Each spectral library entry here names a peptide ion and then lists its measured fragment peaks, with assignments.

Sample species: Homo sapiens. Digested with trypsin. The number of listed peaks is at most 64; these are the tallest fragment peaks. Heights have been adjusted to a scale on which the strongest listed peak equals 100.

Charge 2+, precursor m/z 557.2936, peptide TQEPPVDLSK
```text
230.112 11.06 = b2
241.080 1.24
258.107 1.58 = internal QE
281.078 1.29
298.106 1.48
312.153 2.54 = internal PVD
324.116 2.07
328.167 1.11
329.688 2.07 = y6++
331.161 1.42 = a3
341.147 1.12 = b3-H2O
342.126 1.11 = b3-NH3
347.227 2.30 = y3
359.155 8.50 = b3
409.206 7.47 = internal PPVD
425.235 1.43 = internal PVDL
460.277 1.41
462.253 4.66 = y4
467.549 1.13
479.169 2.02
494.289 1.26
494.303 1.11
497.764 7.35 = y9-H2O++
511.211 4.88
512.276 2.96
518.253 3.44
520.236 5.90
521.766 1.18
522.286 3.61 = internal PPVDL
535.734 2.53
539.777 1.67
540.269 2.62
547.730 3.46
548.779 1.77 = precursor-NH3++
588.325 1.72
591.309 1.44
609.326 3.18
627.333 4.93
644.338 4.86
647.354 1.45
650.299 1.28
651.328 1.18
658.375 18.26 = y6
658.403 1.63
671.346 1.77
720.351 1.16
737.422 2.98 = y7-H2O
738.368 2.58
754.788 1.57
755.430 100.00 = y7
807.357 1.78
866.339 1.98
866.465 16.40 = y8-H2O
867.453 1.81
884.469 27.19 = y8
911.335 1.41
995.497 6.14 = y9-NH3
1034.389 4.39
1052.390 8.81
1076.400 4.89
1094.408 17.98
1112.425 47.93
1112.484 4.24
1112.578 1.22
```
Estimated confidence: very high, 99%

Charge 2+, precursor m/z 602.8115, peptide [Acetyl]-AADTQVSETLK
```text
228.866 5.90
231.093 7.43
244.110 5.37
260.195 5.96 = y2
272.122 10.38 = a3
292.170 6.02
300.117 16.81 = b3
302.168 5.61
311.169 7.97
312.039 7.79
351.188 6.37
361.247 6.14 = y3
365.457 5.25
383.156 6.43 = b4-H2O
398.179 8.85
401.163 18.47 = b4
401.195 5.31
402.172 10.91
414.211 9.20
444.242 7.43 = y8-H2O++
449.726 6.79
472.272 7.61 = y4-H2O
480.204 5.72
488.345 5.31
490.290 19.35 = y4
491.286 12.68
495.169 6.08
501.761 29.37 = y9-H2O++
502.285 5.49
509.270 11.62
512.216 7.73
528.757 5.96
537.276 11.51 = y10-H2O++
568.299 5.19
572.288 8.20
577.291 7.61
577.319 100.00 = y5
578.315 15.16
579.609 5.90
584.269 5.90
594.303 13.57 = precursor-NH3++
610.277 10.21 = b6-H2O
618.322 8.20
628.295 13.22 = b6
641.328 8.73
664.320 6.31
676.387 71.09 = y6
731.403 6.73
764.398 5.19
787.402 5.84
804.453 35.99 = y7
805.410 6.02
805.430 5.43
806.384 6.55
887.481 8.73 = y8-H2O
888.453 5.19 = y8-NH3
894.439 5.66
904.455 5.49
905.446 5.78
905.491 33.33 = y8
1004.513 6.43
1017.540 8.38
1020.521 22.30 = y9
1091.553 9.80 = y10
```
Estimated confidence: high, 90%

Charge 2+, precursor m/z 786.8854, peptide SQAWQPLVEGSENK
```text
216.096 8.12 = b2
243.133 3.29
287.132 21.73 = b3
296.119 2.67
315.145 4.88 = internal WQ
368.169 2.66
386.181 23.29 = internal QAW
396.229 2.88
398.166 2.69
415.192 2.86
428.193 3.16
438.173 2.78
445.220 10.87 = a4
455.204 5.37 = b4-H2O
456.187 2.81 = b4-NH3
473.214 35.33 = b4
490.246 3.48
497.214 2.98
516.712 3.27
521.217 2.72
533.246 8.15
536.260 4.14
551.282 4.75
556.253 4.24
573.281 5.22 = a5
583.263 7.76 = b5-H2O
584.248 7.05 = b5-NH3
601.273 34.45 = b5
657.314 2.67
663.293 22.56 = y6
698.326 2.95 = b6
707.384 2.84
712.347 3.91
747.353 3.12
750.378 3.13
762.354 3.28
762.365 8.77 = y7
797.383 3.99
811.399 4.64 = b7
875.446 3.41 = y8
910.481 10.06 = b8
943.382 3.06
955.474 9.81 = y9-NH3
972.500 100.00 = y9
988.552 2.52
999.445 2.69
1039.512 2.59 = b9
1079.491 2.61
1082.555 16.76 = y10-H2O
1083.530 23.34 = y10-NH3
1084.492 3.31
1100.558 54.49 = y10
1113.530 2.52
1129.600 2.79
1130.470 7.15
1233.521 5.89
1269.601 4.06 = y11-NH3
1286.640 20.43 = y11
1357.679 16.49 = y12
1365.625 4.22
1396.587 9.23
1469.629 21.59
1572.725 14.29
1573.775 11.19
```
Estimated confidence: very high, 99%